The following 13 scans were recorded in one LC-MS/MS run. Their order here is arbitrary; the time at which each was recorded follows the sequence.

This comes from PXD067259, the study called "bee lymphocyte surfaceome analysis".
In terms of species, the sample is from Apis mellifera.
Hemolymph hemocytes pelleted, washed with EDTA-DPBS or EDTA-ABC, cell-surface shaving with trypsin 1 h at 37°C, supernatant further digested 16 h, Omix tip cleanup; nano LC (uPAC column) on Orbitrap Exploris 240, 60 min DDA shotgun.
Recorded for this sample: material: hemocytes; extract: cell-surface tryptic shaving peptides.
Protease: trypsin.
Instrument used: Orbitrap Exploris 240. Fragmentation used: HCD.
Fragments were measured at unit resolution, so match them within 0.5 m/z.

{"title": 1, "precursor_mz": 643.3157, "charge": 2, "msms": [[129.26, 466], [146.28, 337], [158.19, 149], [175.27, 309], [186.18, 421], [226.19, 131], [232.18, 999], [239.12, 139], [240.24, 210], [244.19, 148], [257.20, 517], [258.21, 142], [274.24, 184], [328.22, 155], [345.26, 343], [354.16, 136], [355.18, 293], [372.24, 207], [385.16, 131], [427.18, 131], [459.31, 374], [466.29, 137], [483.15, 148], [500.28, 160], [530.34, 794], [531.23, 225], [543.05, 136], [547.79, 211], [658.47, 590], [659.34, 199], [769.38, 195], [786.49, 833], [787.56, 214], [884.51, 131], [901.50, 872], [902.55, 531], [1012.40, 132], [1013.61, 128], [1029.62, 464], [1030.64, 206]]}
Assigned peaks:
- y1 +R, 175.27
- y2 +G, 232.18
- y3 +I, 345.26
- y4 +N, 459.31
- y5 +A, 530.34
- y6 +Q, 658.47
- y7 +Q, 786.49
- y8 +D, 901.50
- y9 +Q, 1029.62
- b2 +AG, 129.26
- b3 +Q, 257.20
- b4 +Q, 385.16
- b5 +D, 500.28
- y1-NH3, 158.19
- y3-NH3, 328.22
- y7-NH3, 769.38
- y8-NH3, 884.51
- b3-H2O, 239.12
- b3-NH3, 240.24
- b5-NH3, 483.15
- y5 isotope, 531.23
- y6 isotope, 659.34
- y7 isotope, 787.56
- y8 isotope, 902.55
- y9 isotope, 1030.64
Likeliest peptide: AGQQDQQANIGR (99%)
tR = 7.3 min

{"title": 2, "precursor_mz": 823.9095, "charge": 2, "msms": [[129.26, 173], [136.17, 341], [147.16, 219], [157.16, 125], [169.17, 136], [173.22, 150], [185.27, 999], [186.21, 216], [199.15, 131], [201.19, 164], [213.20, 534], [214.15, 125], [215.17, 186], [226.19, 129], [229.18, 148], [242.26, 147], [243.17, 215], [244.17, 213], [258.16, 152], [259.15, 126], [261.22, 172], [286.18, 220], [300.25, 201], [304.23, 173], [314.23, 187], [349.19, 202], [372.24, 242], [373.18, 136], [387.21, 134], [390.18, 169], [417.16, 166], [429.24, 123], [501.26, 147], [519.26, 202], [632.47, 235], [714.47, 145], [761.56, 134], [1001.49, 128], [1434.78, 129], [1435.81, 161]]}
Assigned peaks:
- y1 +K, 147.16
- y2 +N, 261.22
- y3 +E, 390.18
- y4 +E, 519.26
- y5 +L, 632.47
- y6 +E, 761.56
- y12, 1434.78
- b2 +IV, 213.20
- b3 +S, 300.25
- b4 +S, 387.21
- y2-H2O, 243.17
- y3-H2O, 372.24
- y4-H2O, 501.26
- y8-NH3, 1001.49
- a2, 185.27
Likeliest peptide: IVSSELQEELEENK (99%)
tR = 28.5 min

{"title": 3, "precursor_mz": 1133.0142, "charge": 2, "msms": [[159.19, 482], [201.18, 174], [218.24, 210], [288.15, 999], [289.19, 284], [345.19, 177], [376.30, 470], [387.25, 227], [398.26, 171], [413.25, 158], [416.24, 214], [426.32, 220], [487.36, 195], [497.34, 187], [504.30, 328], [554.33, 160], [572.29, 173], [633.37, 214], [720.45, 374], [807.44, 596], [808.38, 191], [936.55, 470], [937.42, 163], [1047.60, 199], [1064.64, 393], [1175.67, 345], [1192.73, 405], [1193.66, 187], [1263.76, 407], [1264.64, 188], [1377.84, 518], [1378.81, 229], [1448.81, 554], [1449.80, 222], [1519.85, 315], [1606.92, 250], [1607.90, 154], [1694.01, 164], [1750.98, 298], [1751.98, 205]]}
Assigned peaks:
- y2 +AK, 218.24
- y4 +SA, 376.30
- y5 +Q, 504.30
- y6 +E, 633.37
- y7 +S, 720.45
- y8 +S, 807.44
- y9 +E, 936.55
- y10 +Q, 1064.64
- y11 +Q, 1192.73
- y12 +A, 1263.76
- y13 +N, 1377.84
- y14 +A, 1448.81
- y15 +A, 1519.85
- y16 +S, 1606.92
- y17 +S, 1694.01
- y18 +G, 1750.98
- b2 +SA, 159.19
- b3 +E, 288.15
- b4 +V, 387.25
- b7 +GAG, 572.29
- y2-NH3, 201.18
- y10-NH3, 1047.60
- y11-NH3, 1175.67
- b5-H2O, 426.32
- b6-H2O, 497.34
- b7-H2O, 554.33
- a5, 416.24
- a6 or y5-NH3, 487.36
- y8 isotope, 808.38
- y9 isotope, 937.42
- y11 isotope, 1193.66
- y12 isotope, 1264.64
- y13 isotope, 1378.81
- y14 isotope, 1449.80
- y16 isotope, 1607.90
- y18 isotope, 1751.98
Likeliest peptide: SAEVGAGSSAANAQQESSEQSAAK (99%)
tR = 9.3 min

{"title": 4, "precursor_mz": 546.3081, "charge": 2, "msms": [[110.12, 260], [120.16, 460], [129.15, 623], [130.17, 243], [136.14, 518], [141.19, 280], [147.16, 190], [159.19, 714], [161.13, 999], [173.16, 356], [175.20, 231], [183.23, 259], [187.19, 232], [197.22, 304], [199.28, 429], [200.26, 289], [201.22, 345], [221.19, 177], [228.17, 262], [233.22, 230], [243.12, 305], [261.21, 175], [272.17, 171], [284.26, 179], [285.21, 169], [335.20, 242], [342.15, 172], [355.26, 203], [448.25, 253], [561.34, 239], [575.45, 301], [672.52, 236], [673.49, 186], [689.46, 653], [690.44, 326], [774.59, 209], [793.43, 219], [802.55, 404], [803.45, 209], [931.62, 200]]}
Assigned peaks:
- y2 +AA, 161.13
- b3 +KIL, 355.26
- b5 +GY, 575.45
- b6 +N, 689.46
- b7 +L, 802.55
- b8 +E, 931.62
- y3-H2O, 272.17
- b6-NH3, 672.52
- immonium Y, 136.14
- b6 isotope, 690.44
- b7 isotope, 803.45
Likeliest peptide: KILGYNLEAA (99%)
tR = 28.1 min

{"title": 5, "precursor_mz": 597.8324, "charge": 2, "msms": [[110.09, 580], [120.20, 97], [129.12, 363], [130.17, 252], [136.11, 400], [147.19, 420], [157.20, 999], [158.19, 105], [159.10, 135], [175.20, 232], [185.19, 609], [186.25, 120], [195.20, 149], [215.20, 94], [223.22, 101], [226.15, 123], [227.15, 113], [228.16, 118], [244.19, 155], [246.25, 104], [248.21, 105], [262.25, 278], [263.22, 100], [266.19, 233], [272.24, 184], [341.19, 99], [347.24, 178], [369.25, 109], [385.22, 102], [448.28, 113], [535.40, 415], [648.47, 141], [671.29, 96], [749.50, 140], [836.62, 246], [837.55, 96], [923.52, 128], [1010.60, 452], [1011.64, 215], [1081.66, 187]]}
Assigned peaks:
- y1 +K, 147.19
- y2 +V, 246.25
- y3 +T, 347.24
- y4 +T, 448.28
- y5 +S, 535.40
- y6 +I, 648.47
- y7 +T, 749.50
- y8 +S, 836.62
- y9 +S, 923.52
- y10 +S, 1010.60
- y11 +A, 1081.66
- b2 +IA, 185.19
- b3 +S, 272.24
- y1-H2O, 129.12
- y2-H2O, 228.16
- b4-H2O, 341.19
- a2, 157.20
- a3, 244.19
- y8 isotope, 837.55
- y10 isotope, 1011.64
Likeliest peptide: IASSSTISTTVK (99%)
tR = 12.1 min

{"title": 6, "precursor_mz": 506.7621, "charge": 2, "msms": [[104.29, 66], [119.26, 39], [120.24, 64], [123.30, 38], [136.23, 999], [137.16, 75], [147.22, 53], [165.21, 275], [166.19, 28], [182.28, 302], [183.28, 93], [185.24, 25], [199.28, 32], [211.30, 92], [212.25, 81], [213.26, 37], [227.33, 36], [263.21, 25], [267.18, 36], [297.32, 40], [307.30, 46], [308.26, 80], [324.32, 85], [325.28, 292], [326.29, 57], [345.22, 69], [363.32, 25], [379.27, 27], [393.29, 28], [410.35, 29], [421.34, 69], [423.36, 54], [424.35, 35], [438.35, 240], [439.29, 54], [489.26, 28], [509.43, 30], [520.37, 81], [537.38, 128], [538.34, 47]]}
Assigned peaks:
- y1 +Y, 182.28
- y2 +Y, 345.22
- b3 +NPI, 325.28
- b4 +I, 438.35
- b5 +V, 537.38
- b3-H2O, 307.30
- b3-NH3, 308.26
- b4-NH3, 421.34
- b5-NH3, 520.37
- a3, 297.32
- a4, 410.35
- a5, 509.43
- immonium Y, 136.23
- b4 isotope, 439.29
- b5 isotope, 538.34
Likeliest peptide: NPIIVMYY (99%)
tR = 41.9 min

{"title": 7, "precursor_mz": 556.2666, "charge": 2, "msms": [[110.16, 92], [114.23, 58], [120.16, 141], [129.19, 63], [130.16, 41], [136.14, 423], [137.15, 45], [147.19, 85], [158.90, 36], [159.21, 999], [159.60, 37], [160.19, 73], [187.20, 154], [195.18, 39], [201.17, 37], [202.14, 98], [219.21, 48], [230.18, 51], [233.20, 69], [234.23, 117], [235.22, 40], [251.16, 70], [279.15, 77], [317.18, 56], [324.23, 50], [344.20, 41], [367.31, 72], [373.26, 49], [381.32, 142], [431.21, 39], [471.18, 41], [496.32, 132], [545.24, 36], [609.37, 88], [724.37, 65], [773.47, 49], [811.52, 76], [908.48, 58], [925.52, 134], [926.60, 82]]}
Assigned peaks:
- y1 +K, 147.19
- y2 +S, 234.23
- y3 +F, 381.32
- y4 +D, 496.32
- y5 +I, 609.37
- y6 +D, 724.37
- y7 +S, 811.52
- y8 +N, 925.52
- b2 +SV, 187.20
- y1-H2O, 129.19
- y8-NH3, 908.48
- a2, 159.21
- immonium F, 120.16
- y8 isotope, 926.60
Likeliest peptide: SVNSDIDFSK (99%)
tR = 15.0 min

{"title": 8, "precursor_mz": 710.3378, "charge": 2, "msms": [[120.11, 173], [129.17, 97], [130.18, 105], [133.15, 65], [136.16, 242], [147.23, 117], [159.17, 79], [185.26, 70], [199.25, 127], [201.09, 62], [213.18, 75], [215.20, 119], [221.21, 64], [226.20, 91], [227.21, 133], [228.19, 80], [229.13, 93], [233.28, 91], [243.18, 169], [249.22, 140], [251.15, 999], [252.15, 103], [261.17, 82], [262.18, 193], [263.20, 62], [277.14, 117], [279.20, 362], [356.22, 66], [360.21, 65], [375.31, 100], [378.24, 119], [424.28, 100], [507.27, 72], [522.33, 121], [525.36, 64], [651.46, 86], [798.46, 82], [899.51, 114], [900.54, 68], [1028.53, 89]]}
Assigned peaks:
- y1 +K, 147.23
- y2 +D, 262.18
- y3 +I, 375.31
- y4 +F, 522.33
- y5 +E, 651.46
- y6 +F, 798.46
- y7 +T, 899.51
- y8 +E, 1028.53
- b2 +DY, 279.20
- y1-H2O, 129.17
- y1-NH3, 130.18
- b2-H2O, 261.17
- a2, 251.15
- immonium F, 120.11
- immonium Y, 136.16
- y7 isotope, 900.54
Likeliest peptide: DYLETFEFIDK (99%)
tR = 46.4 min

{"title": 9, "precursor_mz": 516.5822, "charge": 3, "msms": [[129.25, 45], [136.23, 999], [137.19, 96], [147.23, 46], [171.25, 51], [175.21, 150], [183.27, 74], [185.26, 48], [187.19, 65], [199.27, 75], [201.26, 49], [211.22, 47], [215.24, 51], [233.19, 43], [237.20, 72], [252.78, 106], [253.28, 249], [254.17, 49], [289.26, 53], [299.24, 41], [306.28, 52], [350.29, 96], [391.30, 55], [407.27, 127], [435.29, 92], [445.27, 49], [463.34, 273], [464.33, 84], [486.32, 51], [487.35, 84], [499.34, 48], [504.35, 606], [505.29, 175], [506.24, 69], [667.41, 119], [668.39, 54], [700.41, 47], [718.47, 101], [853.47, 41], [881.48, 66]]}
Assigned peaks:
- y1 +R, 175.21
- y2 +M, 306.28
- y3 +T, 407.27
- y4 +P, 504.35
- y4++, 252.78
- y5 +Y, 667.41
- b3 +DHP, 350.29
- b4 +I, 463.34
- b7 +PTG, 718.47
- b8 +Y, 881.48
- y2-NH3, 289.26
- y4-NH3, 487.35
- b4-H2O, 445.27
- b7-H2O, 700.41
- a4 or y7-H2O++, 435.29
- immonium Y, 136.23
- b4 isotope, 464.33
- y4 isotope, 505.29
- y5 isotope, 668.39
Likeliest peptide: DHPIPTGYYPTMR (99%)
tR = 24.8 min

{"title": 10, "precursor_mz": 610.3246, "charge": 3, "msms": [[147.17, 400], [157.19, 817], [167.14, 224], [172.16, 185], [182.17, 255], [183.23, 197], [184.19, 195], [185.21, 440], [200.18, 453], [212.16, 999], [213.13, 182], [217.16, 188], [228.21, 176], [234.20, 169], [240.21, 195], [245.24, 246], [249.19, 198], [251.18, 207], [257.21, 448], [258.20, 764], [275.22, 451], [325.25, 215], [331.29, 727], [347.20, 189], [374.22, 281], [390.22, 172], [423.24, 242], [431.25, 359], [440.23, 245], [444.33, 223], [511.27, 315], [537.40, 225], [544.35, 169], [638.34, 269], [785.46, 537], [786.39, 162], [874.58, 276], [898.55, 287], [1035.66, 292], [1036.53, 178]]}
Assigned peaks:
- y1 +K, 147.17
- y2 +Q, 275.22
- y3 +D, 390.22
- y4 +F, 537.40
- y5 +T, 638.34
- y6 +F, 785.46
- y7 +L, 898.55
- y8 +H, 1035.66
- b2 +LA, 185.21
- y2-H2O, 257.21
- y2-NH3, 258.20
- b2-H2O, 167.14
- a2, 157.19
- y6 isotope, 786.39
- y8 isotope, 1036.53
Likeliest peptide: LAPNIDAVHLFTFDQK (99%)
tR = 47.4 min

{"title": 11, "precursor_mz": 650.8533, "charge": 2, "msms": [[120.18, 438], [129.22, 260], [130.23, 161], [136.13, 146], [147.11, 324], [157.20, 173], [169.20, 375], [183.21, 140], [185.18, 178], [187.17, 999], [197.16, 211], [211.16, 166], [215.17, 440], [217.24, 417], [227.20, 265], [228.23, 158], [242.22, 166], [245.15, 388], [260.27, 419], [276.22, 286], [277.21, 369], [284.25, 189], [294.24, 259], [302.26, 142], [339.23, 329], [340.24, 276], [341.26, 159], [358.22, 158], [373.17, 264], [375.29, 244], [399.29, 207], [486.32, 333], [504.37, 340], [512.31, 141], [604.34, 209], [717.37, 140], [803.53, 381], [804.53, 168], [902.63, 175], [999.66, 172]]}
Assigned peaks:
- y1 +K, 147.11
- y2 +I, 260.27
- y3 +D, 375.29
- y7, 803.53
- y8 +V, 902.63
- y9 +P, 999.66
- b2 +DV, 215.17
- b3 +S, 302.26
- b4 +P, 399.29
- y1-H2O, 129.22
- y2-H2O, 242.22
- y3-NH3, 358.22
- b2-H2O, 197.16
- b3-H2O, 284.25
- a2, 187.17
- y7 isotope, 804.53
Likeliest peptide: DVSPVSDIIDIK (99%)
tR = 41.0 min

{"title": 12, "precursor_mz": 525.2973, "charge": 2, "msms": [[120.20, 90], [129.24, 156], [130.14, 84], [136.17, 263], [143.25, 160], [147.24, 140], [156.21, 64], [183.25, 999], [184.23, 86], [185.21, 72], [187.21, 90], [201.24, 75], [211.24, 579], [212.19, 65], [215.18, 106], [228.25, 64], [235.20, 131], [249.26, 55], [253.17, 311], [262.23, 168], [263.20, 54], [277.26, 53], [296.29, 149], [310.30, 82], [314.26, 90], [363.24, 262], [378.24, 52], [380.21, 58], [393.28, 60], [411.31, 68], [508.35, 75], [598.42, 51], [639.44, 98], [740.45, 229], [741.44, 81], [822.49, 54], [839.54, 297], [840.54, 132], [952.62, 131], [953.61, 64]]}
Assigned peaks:
- y1 +K, 147.24
- y2 +D, 262.23
- y3 +T, 363.24
- y5 +IY, 639.44
- y6 +T, 740.45
- y7 +V, 839.54
- y8 +L, 952.62
- b2 +PL, 211.24
- b3 +V, 310.30
- b4 +T, 411.31
- y1-H2O, 129.24
- y4-H2O, 508.35
- y7-NH3, 822.49
- b4-H2O, 393.28
- a2, 183.25
- immonium Y, 136.17
- y6 isotope, 741.44
- y7 isotope, 840.54
- y8 isotope, 953.61
Likeliest peptide: PLVTIYTDK (99%)
tR = 22.8 min

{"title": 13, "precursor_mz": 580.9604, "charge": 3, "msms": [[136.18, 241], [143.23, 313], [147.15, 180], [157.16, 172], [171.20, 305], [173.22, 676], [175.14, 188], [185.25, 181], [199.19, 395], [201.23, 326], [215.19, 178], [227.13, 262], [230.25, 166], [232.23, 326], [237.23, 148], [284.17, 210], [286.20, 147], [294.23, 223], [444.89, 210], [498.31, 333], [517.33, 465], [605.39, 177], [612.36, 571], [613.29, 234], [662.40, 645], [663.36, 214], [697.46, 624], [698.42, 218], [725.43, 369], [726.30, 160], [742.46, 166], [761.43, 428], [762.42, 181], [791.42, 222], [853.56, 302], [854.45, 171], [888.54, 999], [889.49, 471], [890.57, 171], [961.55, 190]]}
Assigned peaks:
- y1 +R, 175.14
- y2 +G, 232.23
- y5 +PFE, 605.39
- y6 +G, 662.40
- y7 +E, 791.42
- y8 +P, 888.54
- y8++, 444.89
- b4, 498.31
- b5 +N, 612.36
- b6 +L, 725.43
- b7 +K, 853.56
- y1-H2O, 157.16
- y2-NH3, 215.19
- b2-NH3, 237.23
- a6, 697.46
- b5 isotope, 613.29
- y6 isotope, 663.36
- b6 isotope, 726.30
- b7 isotope, 854.45
- y8 isotope, 889.49
Likeliest peptide: RPEDNLKPEGPFEGR (99%)
tR = 16.5 min